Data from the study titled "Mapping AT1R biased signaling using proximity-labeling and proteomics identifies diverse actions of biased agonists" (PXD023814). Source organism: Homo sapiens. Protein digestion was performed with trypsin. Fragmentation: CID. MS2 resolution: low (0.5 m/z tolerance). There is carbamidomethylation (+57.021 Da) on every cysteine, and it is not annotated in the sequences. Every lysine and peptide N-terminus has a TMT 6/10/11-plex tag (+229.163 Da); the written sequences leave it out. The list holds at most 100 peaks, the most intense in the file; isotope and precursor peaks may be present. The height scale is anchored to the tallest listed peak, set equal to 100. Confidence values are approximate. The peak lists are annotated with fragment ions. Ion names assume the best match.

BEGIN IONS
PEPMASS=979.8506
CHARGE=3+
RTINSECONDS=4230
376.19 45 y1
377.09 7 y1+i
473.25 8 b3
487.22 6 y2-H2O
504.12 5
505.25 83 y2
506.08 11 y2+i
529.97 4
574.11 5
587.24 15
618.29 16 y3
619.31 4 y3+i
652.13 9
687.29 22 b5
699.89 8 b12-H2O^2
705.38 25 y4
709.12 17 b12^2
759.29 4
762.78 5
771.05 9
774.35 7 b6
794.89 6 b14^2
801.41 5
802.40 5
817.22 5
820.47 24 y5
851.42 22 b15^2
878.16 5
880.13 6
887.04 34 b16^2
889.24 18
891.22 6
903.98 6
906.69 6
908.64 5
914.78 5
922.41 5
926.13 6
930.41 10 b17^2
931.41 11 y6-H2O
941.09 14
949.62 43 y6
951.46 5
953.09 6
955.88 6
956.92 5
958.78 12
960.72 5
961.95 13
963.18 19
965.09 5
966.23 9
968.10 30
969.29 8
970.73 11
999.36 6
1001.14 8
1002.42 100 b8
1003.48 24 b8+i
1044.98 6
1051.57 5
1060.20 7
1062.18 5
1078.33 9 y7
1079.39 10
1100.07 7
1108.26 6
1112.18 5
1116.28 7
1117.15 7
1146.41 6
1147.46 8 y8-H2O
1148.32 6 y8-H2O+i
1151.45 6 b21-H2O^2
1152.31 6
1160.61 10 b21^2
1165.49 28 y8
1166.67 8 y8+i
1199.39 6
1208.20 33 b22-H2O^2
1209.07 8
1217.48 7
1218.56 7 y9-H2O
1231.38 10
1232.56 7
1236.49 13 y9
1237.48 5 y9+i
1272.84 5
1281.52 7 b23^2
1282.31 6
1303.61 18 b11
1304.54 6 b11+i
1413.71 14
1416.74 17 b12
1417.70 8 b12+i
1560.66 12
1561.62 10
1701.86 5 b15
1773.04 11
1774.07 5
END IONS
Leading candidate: GSVTLSDLPGFLGDLASEEDSIEK
Reliability: 99%
PTMs: only the fixed ones; Theoretical neutral mass: 2936.5272 Da; Protein: Hamartin (TSC1, Q92574); Measured neutral mass: 2936.530 Da